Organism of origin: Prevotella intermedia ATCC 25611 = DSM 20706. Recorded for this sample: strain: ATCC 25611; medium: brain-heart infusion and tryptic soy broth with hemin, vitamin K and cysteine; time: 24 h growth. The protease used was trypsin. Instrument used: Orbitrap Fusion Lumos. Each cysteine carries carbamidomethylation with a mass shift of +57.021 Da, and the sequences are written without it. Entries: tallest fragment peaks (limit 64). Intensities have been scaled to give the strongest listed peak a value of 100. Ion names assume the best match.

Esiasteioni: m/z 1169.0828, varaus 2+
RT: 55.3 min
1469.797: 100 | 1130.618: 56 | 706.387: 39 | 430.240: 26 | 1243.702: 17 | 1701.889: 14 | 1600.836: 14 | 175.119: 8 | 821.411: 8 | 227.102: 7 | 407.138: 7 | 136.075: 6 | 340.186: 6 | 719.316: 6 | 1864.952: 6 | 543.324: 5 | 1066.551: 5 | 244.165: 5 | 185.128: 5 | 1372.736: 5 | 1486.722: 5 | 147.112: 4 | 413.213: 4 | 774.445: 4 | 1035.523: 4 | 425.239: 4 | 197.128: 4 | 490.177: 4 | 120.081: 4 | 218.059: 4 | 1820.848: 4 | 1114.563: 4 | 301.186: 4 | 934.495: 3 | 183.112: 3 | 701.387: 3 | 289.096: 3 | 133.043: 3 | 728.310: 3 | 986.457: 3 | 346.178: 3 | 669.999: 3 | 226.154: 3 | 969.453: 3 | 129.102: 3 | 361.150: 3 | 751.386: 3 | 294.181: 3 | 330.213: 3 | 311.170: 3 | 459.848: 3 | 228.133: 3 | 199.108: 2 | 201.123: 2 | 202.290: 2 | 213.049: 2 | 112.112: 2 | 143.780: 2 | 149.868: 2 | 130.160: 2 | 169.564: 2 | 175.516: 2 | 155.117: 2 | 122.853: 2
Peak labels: Imm-C(cam) at 133.043, Imm-Y at 136.075, y1 at 175.119, b2 at 185.128, int(PV) at 197.128, int(PE-CO) at 199.108, int(GC) at 218.059, int(PE) at 227.102, int(AGC) at 289.096, int(PEI) at 340.186, y4-NH3 at 413.213, int(PVID) at 425.239, y4 at 430.240, y5 at 543.324, int(PVIDYL) at 701.387, y6 at 706.387, b7-H2O at 719.316, y7 at 821.411, y8 at 934.495, y10 at 1130.618, y11 at 1243.702, y12 at 1372.736, y13 at 1469.797, y14 at 1600.836, y15 at 1701.889, y16 at 1864.952
Top candidate: LAAGCYTMPEIPVIDYLPASR [99%]
Mods: only the fixed ones | Intensity explained: 75% | Measured neutral mass: 2336.151 Da